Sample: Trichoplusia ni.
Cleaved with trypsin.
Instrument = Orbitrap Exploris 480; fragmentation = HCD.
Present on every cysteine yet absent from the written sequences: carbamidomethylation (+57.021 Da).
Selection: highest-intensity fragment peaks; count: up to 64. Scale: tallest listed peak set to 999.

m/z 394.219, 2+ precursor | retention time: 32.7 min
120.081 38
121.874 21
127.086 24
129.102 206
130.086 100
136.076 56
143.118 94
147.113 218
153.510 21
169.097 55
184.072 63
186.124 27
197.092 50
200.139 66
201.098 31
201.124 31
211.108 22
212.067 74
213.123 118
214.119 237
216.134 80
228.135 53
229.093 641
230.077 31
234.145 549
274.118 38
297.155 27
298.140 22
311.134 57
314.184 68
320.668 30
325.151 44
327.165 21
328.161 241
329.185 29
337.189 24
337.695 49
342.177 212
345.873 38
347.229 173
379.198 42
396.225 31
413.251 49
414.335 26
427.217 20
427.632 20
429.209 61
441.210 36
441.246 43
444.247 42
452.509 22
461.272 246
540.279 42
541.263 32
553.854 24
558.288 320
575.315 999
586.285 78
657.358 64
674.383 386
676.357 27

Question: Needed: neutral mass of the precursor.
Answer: Subtract 1.00728 from the m/z and multiply the result by 2: 786.423 Da.

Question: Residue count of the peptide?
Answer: 7 amino acid residues.

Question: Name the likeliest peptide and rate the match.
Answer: (ac)-AVNNISK
Confidence: very strong, 99%

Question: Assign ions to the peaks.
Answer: {"129.10": "y1-18", "130.09": "y1-17", "147.11": "y1", "186.12": "int VN-28", "200.14": "int NI-28", "201.10": "int NN-28", "201.12": "int IS", "213.12": "b2", "214.12": "int VN", "216.13": "y2-18", "228.14": "int NI", "229.09": "int NN", "234.15": "y2", "327.17": "b3", "328.16": "int VNN", "329.19": "y6-17^2", "337.70": "y6^2", "342.18": "int NNI", "347.23": "y3", "429.21": "int NNIS", "441.21": "b4", "441.25": "int VNNI", "444.25": "y4-17", "461.27": "y4", "558.29": "y5-17", "575.32": "y5", "657.36": "y6-17", "674.38": "y6"}

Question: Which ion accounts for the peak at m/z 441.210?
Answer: The peak at m/z 441.210 belongs to b4, i.e. the first 4 residues (AVNN), charge 1+.

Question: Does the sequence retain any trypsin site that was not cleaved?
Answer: The peptide contains none.

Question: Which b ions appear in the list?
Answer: b2, b3 and b4.